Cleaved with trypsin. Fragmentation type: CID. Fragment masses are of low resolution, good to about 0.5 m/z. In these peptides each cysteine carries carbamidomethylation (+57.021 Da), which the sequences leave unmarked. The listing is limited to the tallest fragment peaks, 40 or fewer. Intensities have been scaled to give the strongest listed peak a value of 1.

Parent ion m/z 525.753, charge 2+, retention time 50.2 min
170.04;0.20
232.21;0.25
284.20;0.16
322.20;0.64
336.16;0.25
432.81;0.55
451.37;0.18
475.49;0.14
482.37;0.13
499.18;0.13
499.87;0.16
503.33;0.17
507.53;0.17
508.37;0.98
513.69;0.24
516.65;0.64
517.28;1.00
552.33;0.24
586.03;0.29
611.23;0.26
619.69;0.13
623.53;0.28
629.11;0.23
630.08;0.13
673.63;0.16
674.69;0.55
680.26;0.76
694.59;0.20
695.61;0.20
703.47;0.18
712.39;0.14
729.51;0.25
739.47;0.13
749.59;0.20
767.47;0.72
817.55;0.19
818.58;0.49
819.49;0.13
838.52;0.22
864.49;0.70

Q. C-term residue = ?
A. Arginine (R).

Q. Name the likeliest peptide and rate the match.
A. WPSQTEFR
Confidence: 0.99

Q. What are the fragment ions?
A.
* 284.20 = b2
* 322.20 = y2
* 432.81 = y7 2+
* 451.37 = y3
* 499.18 = b4
* 516.65 = parent-H2O 2+
* 552.33 = y4
* 680.26 = y5
* 712.39 = b6-NH3
* 729.51 = b6
* 767.47 = y6
* 864.49 = y7

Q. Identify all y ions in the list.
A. y2, y3, y4, y5, y6 and y7.